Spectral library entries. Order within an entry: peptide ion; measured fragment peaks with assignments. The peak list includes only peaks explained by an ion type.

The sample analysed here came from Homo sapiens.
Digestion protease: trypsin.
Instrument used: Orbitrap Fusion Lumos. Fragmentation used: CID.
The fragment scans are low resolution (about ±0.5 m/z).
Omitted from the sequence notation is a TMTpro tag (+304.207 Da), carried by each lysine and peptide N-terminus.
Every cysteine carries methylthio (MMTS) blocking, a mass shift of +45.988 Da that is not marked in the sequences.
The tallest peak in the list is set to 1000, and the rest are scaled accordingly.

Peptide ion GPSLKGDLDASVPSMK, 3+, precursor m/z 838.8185
362.2; 22 b1 / 434.2; 22 y1-NH3 /
451.4; 61 y1 / 452.4; 15 y1 M+1 /
582.4; 25 y2 / 632.6; 220 b7^2 /
669.5; 29 y3 / 689.1; 22 b8^2 /
746.6; 561 b9^2 / 766.4; 1000 y4 /
767.4; 392 y4 M+1 / 782.1; 112 b10^2 /
816.7; 134 b11-H2O^2 / 825.7; 233 b11^2 /
865.4; 90 y5 / 875.2; 764 b12^2 /
952.6; 64 y6 / 953.7; 34 y6 M+1 /
1023.6; 177 y7 / 1024.6; 100 y7 M+1 /
1032.7; 21 b15^2 / 1138.6; 18 y8 /
1139.6; 14 y8 M+1 / 1251.6; 65 y9 /
1252.7; 54 y9 M+1
Confidence in the match: 99%

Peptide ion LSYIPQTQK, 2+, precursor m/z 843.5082
390.3; 26 a1 / 418.3; 139 b1 /
451.4; 62 y1 / 505.3; 39 b2 /
579.4; 47 y2 / 640.4; 20 a3 /
650.4; 36 b3-H2O / 651.3; 11 b3-H2O M+1 /
668.4; 214 b3 / 669.4; 28 b3 M+1 /
680.4; 71 y3 / 753.5; 55 a4 /
781.5; 848 b4 / 782.5; 160 b4 M+1 /
834.7; 125 precursor-H2O^2 / 888.5; 26 y5-NH3 /
905.5; 1000 y5 / 906.5; 199 y5 M+1 /
1006.6; 39 b6 / 1018.7; 90 y6 /
1019.7; 12 y6 M+1 / 1107.6; 49 b7 /
1181.6; 65 y7 / 1235.6; 44 b8 /
1268.7; 139 y8 / 1269.7; 51 y8 M+1
Confidence in the match: 99%

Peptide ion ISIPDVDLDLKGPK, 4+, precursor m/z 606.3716
274.8; 308 y2^2 / 303.2; 96 y3^2 /
418.4; 65 b1 / 451.3; 1000 y1 /
452.3; 208 y1 M+1 / 519.5; 349 y4^2 /
522.9; 288 b7^2 / 548.4; 795 y2 /
549.5; 181 y2 M+1 / 570.5; 209 b8-H2O^2 or y10^3 /
575.9; 208 y5^2 / 579.5; 483 b8^2 /
587.4; 233 y3-H2O / 600.3; 91 b3-H2O /
618.4; 808 b3 / 619.4; 192 b3 M+1 /
637.0; 466 b9^2 / 693.5; 554 b10^2 /
747.4; 125 y8^2 / 830.5; 80 b5 /
831.5; 42 b5 M+1 / 909.7; 283 b11^2 /
929.6; 158 b6 / 930.5; 67 b6 M+1 /
938.2; 442 b12^2 / 1044.6; 277 b7 /
1045.6; 84 b7 M+1 / 1272.7; 91 b9 /
1273.7; 47 b9 M+1
Confidence in the match: 99%

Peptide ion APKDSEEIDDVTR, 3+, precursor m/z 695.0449
348.3; 77 a1 / 375.2; 322 y3 /
490.3; 412 y4 / 491.3; 131 y4 M+1 /
511.0; 790 b4^2 / 605.4; 74 y5 /
606.5; 30 y5 M+1 / 618.9; 164 b6^2 /
683.5; 157 b7^2 / 718.3; 76 y6 /
739.9; 90 b8^2 / 797.7; 709 b9^2 /
847.4; 67 y7 / 848.5; 30 y7 M+1 /
854.8; 1000 y12^2 or b10^2 / 904.7; 135 b11^2 /
955.3; 147 b12^2 / 1063.5; 369 y9 /
1064.5; 238 y9 M+1
Confidence in the match: 99%